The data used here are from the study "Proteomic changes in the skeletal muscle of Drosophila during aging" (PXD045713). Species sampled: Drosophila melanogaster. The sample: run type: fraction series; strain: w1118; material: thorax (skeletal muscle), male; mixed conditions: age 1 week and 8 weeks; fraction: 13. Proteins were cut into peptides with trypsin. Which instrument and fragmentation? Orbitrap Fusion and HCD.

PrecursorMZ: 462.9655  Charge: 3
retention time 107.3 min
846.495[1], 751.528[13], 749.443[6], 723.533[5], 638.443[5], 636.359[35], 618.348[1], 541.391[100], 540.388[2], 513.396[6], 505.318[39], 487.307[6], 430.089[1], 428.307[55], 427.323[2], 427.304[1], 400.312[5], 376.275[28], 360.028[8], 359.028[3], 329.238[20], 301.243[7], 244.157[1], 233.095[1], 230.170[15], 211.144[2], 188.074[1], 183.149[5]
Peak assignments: 376.28 -> y1 +K(tmt); 505.32 -> y2 +E; 636.36 -> y3 +M; 749.44 -> y4 +L; 846.50 -> y5 +P; 329.24 -> b1 +(tmt)-V; 428.31 -> b2 +V; 541.39 -> b3 +L; 638.44 -> b4 +P; 751.53 -> b5 +L; 487.31 -> y2-H2O; 244.16 -> y2-H2O^2; 618.35 -> y3-H2O; 301.24 -> a1; 400.31 -> a2; 513.40 -> a3; 723.53 -> a5; 183.15 -> internal-LP-CO; 211.14 -> internal-LP; 230.17 -> cleaved tag
Match: (tmt)-VVLPLMEK(tmt) (confidence 0.99)
Elemental formula: C59[13C]8H117N11[15N]2O15S | Calculated mass: 1385.8722 Da | Mass error: +1.8 ppm | Matched intensity: 95% | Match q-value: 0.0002 | Species: Drosophila melanogaster | Order not fixed by the main ion series: none